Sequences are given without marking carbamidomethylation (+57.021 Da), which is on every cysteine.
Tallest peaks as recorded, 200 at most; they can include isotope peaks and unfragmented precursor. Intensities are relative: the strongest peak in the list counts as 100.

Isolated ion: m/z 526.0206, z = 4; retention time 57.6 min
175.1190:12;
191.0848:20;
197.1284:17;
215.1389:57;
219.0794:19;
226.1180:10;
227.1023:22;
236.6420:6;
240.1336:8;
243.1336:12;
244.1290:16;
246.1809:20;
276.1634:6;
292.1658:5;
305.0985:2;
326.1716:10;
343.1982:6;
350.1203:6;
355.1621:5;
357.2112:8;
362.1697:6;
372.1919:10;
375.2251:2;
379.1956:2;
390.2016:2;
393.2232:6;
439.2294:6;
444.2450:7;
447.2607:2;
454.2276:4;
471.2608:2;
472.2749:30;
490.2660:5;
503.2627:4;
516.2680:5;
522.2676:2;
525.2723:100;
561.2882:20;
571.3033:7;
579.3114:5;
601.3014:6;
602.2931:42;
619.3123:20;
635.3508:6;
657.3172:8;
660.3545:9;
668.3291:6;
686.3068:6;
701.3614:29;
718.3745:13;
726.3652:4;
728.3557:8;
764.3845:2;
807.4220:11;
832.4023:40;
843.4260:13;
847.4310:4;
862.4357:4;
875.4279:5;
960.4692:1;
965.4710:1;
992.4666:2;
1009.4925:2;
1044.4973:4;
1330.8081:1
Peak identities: 602.2931 is b11-17^2, 472.2749 is y4, 246.1809 is y2, 326.1716 is internal PEV, 357.2112 is y3-18, 236.6420 is y4^2, 668.3291 is b12^2, 362.1697 is b3-17, 579.3114 is b5, 292.1658 is b2, 726.3652 is y12^2, 375.2251 is y3, 1009.4925 is y8, 379.1956 is b3, 992.4666 is y8-17
Suggested sequence: YKSSLAGEQKQDFFPEVK
Est. probability: 99%
Not ruled out: n/a
Theoretical neutral mass: 2100.0528 Da; Error: +0.2 ppm; Share of listed intensity explained: 20%; Bond coverage: 9 of 17; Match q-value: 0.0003; Source protein: Fibrinogen alpha chain (LOC106578169, A0A1S3N9Y0); Species: Salmo salar; Residues whose order the peaks leave open: Y1-K2, S4-L5, G7-K10, Q11-D12, V17-K18

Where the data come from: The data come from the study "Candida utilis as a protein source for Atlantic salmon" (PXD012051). The sample was taken from Salmo salar. enzyme=trypsin. Run on Q Exactive.